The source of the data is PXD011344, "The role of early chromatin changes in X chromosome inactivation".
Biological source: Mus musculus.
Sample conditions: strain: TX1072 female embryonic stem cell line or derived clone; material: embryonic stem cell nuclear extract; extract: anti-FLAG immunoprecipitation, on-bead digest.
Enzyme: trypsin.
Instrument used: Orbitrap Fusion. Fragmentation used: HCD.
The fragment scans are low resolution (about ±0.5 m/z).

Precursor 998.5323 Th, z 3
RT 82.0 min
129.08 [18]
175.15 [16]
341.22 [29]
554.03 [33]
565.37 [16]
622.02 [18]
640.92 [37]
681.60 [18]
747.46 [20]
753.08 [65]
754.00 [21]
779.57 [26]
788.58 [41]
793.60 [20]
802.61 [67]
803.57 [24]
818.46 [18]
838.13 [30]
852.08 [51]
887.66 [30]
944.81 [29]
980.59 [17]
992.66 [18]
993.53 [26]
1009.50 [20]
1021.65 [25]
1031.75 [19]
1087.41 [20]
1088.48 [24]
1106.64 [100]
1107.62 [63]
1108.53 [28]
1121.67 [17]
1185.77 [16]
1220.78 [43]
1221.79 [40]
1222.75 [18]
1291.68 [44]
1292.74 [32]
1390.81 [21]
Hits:
1) VFGTHTTQKELFDVVANPLVDDLIHGK - 90%
PTMs: none
Calculated mass: 2992.5658 Da
Mass error: +3.1 ppm
Matched intensity: 62%
Backbone bonds with an ion: 10 of 26
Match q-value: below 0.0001
Protein: Kinesin-like protein KIF23 (Kif23, E9Q5G3)
Position in protein: 78-104
Protein's organism: Mus musculus
Measured neutral mass: 2992.575 Da
Fragment matches: 341.22 = y3; 1009.50 = y9; 1106.64 = y10; 554.03 = y10++; 1220.78 = y11; 1291.68 = y12; 1390.81 = y13; 818.46 = y22+++; 565.37 = b10++; 622.02 = b11++; 753.08 = b13++; 802.61 = b14++; 852.08 = b15++; 887.66 = b16++; 944.81 = b17++; 129.08 = y1-H2O; 793.60 = b14-H2O++; 1107.62 = y10 iso1; 1221.79 = y11 iso1; 1292.74 = y12 iso1